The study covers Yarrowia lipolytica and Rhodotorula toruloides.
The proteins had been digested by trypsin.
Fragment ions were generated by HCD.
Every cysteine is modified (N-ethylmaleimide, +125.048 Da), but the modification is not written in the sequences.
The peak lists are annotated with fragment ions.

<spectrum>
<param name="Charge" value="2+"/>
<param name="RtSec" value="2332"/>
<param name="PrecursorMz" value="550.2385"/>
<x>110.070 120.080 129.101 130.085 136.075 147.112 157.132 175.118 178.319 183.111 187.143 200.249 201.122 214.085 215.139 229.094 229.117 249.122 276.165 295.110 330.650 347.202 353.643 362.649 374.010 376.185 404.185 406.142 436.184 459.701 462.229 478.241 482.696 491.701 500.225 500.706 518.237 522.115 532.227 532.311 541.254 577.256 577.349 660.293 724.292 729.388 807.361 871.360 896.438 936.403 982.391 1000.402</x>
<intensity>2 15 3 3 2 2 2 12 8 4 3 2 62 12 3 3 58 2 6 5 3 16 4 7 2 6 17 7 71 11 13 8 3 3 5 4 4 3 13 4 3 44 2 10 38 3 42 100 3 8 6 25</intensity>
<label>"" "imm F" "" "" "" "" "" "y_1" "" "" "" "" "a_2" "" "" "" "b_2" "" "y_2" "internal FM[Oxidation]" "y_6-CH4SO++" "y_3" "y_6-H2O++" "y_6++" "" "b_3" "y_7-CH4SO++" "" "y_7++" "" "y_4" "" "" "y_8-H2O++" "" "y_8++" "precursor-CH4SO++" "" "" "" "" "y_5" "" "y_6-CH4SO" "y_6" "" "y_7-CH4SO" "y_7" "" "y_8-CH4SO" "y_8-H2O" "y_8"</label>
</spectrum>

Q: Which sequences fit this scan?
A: VEFM[Oxidation]DDATR
P(correct): 99%

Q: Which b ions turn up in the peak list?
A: b2 and b3.

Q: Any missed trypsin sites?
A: Zero missed sites.

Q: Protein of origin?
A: RHTO0S08e05512g1_1 (AAT19DRAFT_14295, A0A061B1H8, Rhodotorula toruloides), residues 32 to 40; number of other genes with the same peptide: 1.